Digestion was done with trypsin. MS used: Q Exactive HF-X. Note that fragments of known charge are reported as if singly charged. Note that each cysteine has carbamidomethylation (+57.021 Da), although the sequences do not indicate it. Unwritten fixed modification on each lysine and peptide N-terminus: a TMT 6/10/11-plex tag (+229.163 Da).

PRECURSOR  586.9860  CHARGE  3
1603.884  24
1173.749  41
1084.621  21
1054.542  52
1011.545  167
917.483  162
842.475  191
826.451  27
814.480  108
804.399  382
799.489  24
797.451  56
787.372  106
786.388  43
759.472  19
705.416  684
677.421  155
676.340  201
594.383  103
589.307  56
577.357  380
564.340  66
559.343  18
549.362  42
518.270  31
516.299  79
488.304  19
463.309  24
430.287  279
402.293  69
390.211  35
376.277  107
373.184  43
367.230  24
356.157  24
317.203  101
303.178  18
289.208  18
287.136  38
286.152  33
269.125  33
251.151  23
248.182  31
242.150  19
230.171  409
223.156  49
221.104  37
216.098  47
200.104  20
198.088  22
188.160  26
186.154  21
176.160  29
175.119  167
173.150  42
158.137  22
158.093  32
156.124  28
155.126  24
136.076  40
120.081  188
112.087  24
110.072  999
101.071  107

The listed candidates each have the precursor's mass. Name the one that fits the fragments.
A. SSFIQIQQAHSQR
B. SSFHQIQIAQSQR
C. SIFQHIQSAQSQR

Choice C (SIFQHIQSAQSQR). The number of matched b and y ions is 4 for A, 6 for B and 14 for C.

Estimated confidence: 0.99
Peaks accounted for: 101.07 imm. Q; 110.07 imm. H; 112.09 imm. R-NH3; 120.08 imm. F; 158.09 y1-NH3; 175.12 y1; 198.09 QS-H2O internal; 200.10 AQ internal; 216.10 QS internal; 223.16 HI-CO internal; 230.17 tag ion; 242.15 IQ internal; 251.15 HI internal; 269.13 QSA-H2O internal; 286.15 y2-NH3; 287.14 QSA internal; 289.21 a1; 303.18 y2; 317.20 b1; 373.18 y3-NH3; 390.21 y3; 402.29 a2; 430.29 b2; 518.27 y4; 549.36 a3; 559.34 b3-H2O; 577.36 b3; 589.31 y5; 676.34 y6; 677.42 a4; 705.42 b4; 786.39 y7-H2O; 787.37 y7-NH3; 804.40 y7; 814.48 a5; 842.48 b5; 917.48 y8; 1054.54 y9